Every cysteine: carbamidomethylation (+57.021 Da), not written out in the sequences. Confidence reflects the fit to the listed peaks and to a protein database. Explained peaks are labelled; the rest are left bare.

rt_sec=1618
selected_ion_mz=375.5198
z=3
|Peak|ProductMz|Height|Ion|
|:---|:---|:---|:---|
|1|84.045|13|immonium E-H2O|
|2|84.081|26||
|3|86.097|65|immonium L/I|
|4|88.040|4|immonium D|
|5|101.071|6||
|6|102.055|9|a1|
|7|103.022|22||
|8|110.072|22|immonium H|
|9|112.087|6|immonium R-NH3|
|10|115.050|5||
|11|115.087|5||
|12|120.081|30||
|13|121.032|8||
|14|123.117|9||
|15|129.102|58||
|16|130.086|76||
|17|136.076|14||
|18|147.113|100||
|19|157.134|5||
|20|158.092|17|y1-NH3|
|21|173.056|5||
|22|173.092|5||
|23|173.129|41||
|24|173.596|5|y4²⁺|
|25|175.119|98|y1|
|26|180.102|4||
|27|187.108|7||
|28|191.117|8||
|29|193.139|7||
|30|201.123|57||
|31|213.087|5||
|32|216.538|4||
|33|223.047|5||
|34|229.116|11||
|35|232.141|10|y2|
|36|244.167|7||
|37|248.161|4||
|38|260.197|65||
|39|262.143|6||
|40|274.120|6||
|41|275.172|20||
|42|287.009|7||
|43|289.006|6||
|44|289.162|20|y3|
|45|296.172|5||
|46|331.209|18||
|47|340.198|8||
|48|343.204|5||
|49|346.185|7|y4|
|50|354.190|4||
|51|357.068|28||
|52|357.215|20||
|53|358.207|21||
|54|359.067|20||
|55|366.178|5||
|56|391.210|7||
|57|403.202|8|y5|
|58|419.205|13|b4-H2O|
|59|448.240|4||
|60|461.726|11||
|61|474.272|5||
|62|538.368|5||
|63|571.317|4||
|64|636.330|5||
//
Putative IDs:
#1 EGIHIGDGGGGR (90%)
Error: +0.5 ppm; Intensity explained: 27%; Residues whose order the peaks leave open: E1-D7

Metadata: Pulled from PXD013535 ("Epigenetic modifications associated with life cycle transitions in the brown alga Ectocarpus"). Organism of origin: Ectocarpus siliculosus. Digested with trypsin. Acquired on Q Exactive HF-X with HCD.